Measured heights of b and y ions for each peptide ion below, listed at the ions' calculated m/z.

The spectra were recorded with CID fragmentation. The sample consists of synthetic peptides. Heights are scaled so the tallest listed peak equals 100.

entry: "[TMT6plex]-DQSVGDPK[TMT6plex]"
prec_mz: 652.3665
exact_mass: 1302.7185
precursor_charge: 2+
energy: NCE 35
peak_mz: [473.2557, 831.4774, 588.3555, 345.1971, 376.2757, 560.2878, 659.3562, 716.3776, 959.5359]
RelativeIntensity: [100, 95, 5, 4, 4, 4, 3, 2, 1]
assignment: ["b2", "y6", "y3", "b1", "y1", "b3", "b4", "b5", "y7"]

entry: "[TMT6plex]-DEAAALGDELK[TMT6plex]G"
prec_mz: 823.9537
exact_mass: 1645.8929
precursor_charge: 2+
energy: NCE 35
peak_mz: [675.4238, 786.4377, 687.3511, 972.4836, 847.4723, 800.4351, 616.3140, 960.5563, 1031.5934, 474.2397, 545.2769, 546.3813, 1102.6306, 1173.6677, 345.1971, 1101.5261, 790.4508, 433.2972, 1302.7102, 857.4566, 1214.6102, 651.8588]
RelativeIntensity: [100, 100, 95, 95, 82, 68, 64, 45, 45, 41, 41, 41, 41, 36, 27, 27, 23, 18, 18, 14, 14, 9]
assignment: ["y4", "b11^2", "b5", "b8", "y6", "b6", "b4", "y7", "y8", "b2", "b3", "y3", "y9", "y10", "b1", "b9", "y5", "y2", "y11", "b7", "b10", "y11^2"]

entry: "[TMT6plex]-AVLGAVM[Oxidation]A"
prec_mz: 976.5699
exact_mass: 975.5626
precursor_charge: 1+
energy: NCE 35
peak_mz: [641.4184, 740.4868, 887.5222, 513.3598, 570.3813, 400.2757, 676.3698, 301.2073, 577.3014, 336.1588]
RelativeIntensity: [100, 97, 33, 23, 16, 15, 9, 6, 3, 1]
assignment: ["b5", "b6", "b7", "b3", "b4", "b2", "y7", "b1", "y6", "y3"]

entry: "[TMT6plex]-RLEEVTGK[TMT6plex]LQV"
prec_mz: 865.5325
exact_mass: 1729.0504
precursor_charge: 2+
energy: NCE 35
peak_mz: [806.9930, 856.5090, 742.9637, 686.4216, 757.4406, 973.6243, 1102.6670, 628.3979, 1344.7936, 773.5082, 386.2713, 672.9005, 874.5559, 1231.7096, 716.4868, 499.3554, 957.5566, 387.2578, 1014.5781, 1371.8361, 1484.9200]
RelativeIntensity: [100, 49, 35, 34, 22, 20, 17, 16, 15, 11, 7, 7, 7, 5, 4, 3, 3, 2, 2, 1, 1]
assignment: ["b10^2", "b5", "b9^2", "b8^2", "b4", "y7", "y8", "b3", "y10", "y5", "b1", "y10^2", "y6", "y9", "y4", "b2", "b6", "y5^2", "b7", "b8", "b9"]

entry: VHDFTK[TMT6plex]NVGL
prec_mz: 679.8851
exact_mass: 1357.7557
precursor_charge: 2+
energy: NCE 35
peak_mz: [585.8271, 614.3378, 1122.6356, 630.3509, 536.2928, 237.1346, 1007.6087, 860.5403, 759.4926, 352.1616, 479.2714, 600.2776, 957.5355, 499.2299]
RelativeIntensity: [100, 28, 24, 21, 16, 10, 10, 8, 7, 6, 6, 5, 5, 3]
assignment: ["b8^2", "b9^2", "y8", "y9^2", "b7^2", "b2", "y7", "y6", "y5", "b3", "b6^2", "b5", "b6", "b4"]

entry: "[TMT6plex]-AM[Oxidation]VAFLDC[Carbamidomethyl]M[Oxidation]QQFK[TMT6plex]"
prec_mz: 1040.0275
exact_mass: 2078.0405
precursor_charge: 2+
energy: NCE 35
peak_mz: [993.5276, 1086.5273, 1201.5543, 878.5007, 376.2757, 765.4167, 1461.7068, 618.3483, 523.3442, 1314.6383, 1532.7439, 547.3112, 651.4027, 1703.7793, 766.8756, 448.2427, 1428.6523, 779.4613, 1556.7108, 926.4967, 1153.5583, 1631.8123, 301.2073, 1300.5938, 816.4098, 1778.8477, 731.3571, 889.9275, 657.8228]
RelativeIntensity: [100, 87, 45, 37, 35, 35, 34, 33, 32, 30, 27, 19, 18, 17, 15, 14, 12, 10, 10, 9, 9, 8, 7, 7, 6, 4, 2, 2, 1]
assignment: ["b7", "y6", "y7", "b6", "y1", "b5", "y9", "b4", "y2", "y8", "y10", "b3", "y3", "b12", "y10^2", "b2", "b10", "y4", "b11", "y5", "b8", "y11", "b1", "b9", "y11^2", "y12", "y9^2", "y12^2", "y8^2"]